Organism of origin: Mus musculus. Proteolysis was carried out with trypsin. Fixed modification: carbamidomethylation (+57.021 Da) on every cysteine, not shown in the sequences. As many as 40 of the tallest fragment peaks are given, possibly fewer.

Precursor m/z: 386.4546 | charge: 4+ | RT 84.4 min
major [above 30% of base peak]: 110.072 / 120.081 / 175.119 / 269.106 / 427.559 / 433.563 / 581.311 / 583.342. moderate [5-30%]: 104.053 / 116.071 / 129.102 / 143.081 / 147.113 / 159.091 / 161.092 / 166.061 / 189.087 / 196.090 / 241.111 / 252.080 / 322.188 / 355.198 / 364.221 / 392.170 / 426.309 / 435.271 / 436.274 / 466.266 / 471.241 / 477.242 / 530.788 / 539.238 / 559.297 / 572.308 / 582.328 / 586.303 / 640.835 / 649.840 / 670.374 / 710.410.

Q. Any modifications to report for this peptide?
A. Modifications to report: none.

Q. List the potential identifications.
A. IMHTEGFWRPLR
Certainty: 99%

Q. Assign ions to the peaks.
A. 104.053 (imm(M)), 110.072 (imm(H)), 120.081 (imm(F)), 159.091 (imm(W)), 175.119 (y1), 241.111 (internal-MH-CO), 269.106 (internal-MH), 364.221 (y5^2+), 433.563 (y10^3+), 466.266 (y7^2+), 477.242 (y11^3+), 530.788 (y8^2+), 572.308 (y9-H2O^2+), 581.311 (y9^2+), 640.835 (y10-H2O^2+), 649.840 (y10^2+), 710.410 (y5-NH3)

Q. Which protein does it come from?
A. Mitoferrin-1 (Slc25a37, Q920G8), residues 94 to 105.

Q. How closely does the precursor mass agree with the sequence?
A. Calculation gives m/z 386.4554, hence an error of -2.1 ppm.

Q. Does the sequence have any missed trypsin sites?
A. No site was missed.